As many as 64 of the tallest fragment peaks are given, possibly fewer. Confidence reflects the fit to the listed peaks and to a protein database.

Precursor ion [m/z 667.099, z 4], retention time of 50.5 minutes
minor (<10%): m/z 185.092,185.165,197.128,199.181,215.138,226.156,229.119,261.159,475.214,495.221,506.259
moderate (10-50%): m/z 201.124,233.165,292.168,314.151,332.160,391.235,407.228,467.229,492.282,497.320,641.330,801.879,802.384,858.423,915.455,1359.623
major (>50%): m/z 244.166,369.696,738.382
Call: YKVTC[Carbamidomethyl]QSSELYKDILVPSFYPK - fairly high
Calculated mass: 2664.3509 Da; Bond coverage: 10 of 21; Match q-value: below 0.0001; Species: Mus musculus; Measured neutral mass: 2664.367 Da; Order taken from the database: Y1-K2, C5-Y11, K12-D13, L15-V16, S18-F19, P21-K22
Assignments: 185.09 [internal-PS] | 197.13 [internal-VP] | 201.12 [internal-VT] | 226.16 [y(2)-H2O] | 229.12 [internal-DI] | 244.17 [y(2)] | 292.17 [b(2)] | 314.15 [internal-PSF-H2O] | 332.16 [internal-PSF] | 369.70 [y(6)²⁺] | 391.24 [b(3)] | 407.23 [y(3)] | 492.28 [b(4)] | 495.22 [internal-PSFY] | 641.33 [y(5)] | 738.38 [y(6)] | 801.88 [b(13)²⁺] | 802.38 [b(13)²⁺ 13C] | 858.42 [b(14)²⁺] | 1359.62 [b(11)]

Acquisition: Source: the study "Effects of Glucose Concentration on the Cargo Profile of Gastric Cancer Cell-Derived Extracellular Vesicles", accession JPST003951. Species: Mus musculus. The sample: strain: GAN-KP gastric cancer cells; material: extracellular vesicles from conditioned medium. The proteins were cleaved with trypsin. Source instrument: Q Exactive.